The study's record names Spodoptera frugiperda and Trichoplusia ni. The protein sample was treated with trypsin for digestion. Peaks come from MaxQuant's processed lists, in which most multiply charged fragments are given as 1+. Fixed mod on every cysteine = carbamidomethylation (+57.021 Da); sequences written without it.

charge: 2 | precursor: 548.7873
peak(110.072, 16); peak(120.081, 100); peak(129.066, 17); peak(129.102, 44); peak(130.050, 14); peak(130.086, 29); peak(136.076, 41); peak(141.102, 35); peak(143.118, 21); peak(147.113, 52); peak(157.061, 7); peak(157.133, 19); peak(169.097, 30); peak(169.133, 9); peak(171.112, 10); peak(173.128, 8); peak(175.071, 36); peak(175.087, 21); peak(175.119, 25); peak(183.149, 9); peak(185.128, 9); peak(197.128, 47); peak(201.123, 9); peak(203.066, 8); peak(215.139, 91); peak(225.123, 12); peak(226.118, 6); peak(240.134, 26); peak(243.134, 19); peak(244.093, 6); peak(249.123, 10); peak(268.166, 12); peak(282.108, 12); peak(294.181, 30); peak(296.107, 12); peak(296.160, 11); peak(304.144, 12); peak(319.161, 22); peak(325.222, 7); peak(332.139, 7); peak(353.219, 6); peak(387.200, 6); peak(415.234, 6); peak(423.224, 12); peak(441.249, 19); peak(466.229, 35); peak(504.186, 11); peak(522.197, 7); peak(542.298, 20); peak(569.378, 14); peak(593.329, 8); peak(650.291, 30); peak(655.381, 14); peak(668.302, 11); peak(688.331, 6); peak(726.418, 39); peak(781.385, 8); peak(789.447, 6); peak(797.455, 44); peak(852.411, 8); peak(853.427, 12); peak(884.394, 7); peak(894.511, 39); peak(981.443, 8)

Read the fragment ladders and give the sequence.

The precursor, m/z 548.7873 with charge state 2+, has neutral mass 1095.560 Da.

y series | from C-terminus | start H2O + H+ (19.018):
y1 147.113: +128.095 = K
y2 294.181: +147.068 = F
y3 441.249: +147.068 = F
y4 542.298: +101.049 = T
y5 655.381: +113.083 = L/I
y6 726.418: +71.037 = A
y7 797.455: +71.037 = A
y8 894.511: +97.056 = P
The last y ion falls 202.06 short of MH+, which corresponds to a gap consistent with D + S

Reading, N- to C-terminus: (202.06 Da)PAALTFFK (unresolved stretches are given as masses). L stands for leucine or isoleucine, which have the same mass.

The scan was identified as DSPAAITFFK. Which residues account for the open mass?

202.06: DS, 202.059 by calculation
Total: 1095.560 Da calculated, 1095.560 Da from the precursor.

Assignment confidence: 99%
Fragment assignments: {"147.113": "y1", "294.181": "y2", "441.249": "y3", "542.298": "y4", "655.381": "y5", "726.418": "y6", "797.455": "y7", "894.511": "y8", "203.066": "b2", "129.102": "y1-H2O", "130.086": "y1-NH3", "282.108": "b3-H2O", "175.071": "a2", "240.134": "PAA internal", "353.219": "PAAI internal", "120.081": "immonium F"}